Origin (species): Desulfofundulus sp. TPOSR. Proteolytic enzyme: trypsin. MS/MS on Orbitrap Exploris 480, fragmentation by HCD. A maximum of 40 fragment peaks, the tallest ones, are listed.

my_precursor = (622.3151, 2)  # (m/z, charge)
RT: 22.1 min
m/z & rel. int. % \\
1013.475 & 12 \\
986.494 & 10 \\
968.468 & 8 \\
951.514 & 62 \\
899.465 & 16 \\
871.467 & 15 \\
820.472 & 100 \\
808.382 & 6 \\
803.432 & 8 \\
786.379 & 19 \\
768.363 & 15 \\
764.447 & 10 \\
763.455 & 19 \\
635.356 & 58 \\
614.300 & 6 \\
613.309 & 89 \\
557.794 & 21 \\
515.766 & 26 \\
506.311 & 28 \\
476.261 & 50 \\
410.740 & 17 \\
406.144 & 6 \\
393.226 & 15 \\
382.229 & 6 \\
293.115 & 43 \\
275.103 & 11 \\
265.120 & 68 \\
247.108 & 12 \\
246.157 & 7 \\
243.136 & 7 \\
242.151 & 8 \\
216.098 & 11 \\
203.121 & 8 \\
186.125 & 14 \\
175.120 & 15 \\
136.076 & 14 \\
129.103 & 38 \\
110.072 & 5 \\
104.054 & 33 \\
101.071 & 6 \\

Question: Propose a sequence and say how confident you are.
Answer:
1. EYMGKELFAR: confident

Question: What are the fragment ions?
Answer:
Imm-M 104.054
Imm-Y 136.076
y1 175.120
internal GK 186.125
internal EL 243.136
y2 246.157
a2 265.120
b2-H2O 275.103
b2 293.115
y6^2 382.229
y3 393.226
b3-H2O 406.144
y7^2 410.740
y8^2 476.261
y4 506.311
y9^2 557.794
precursor-H2O^2 613.309
y5 635.356
y6 763.455
y7 820.472
y8 951.514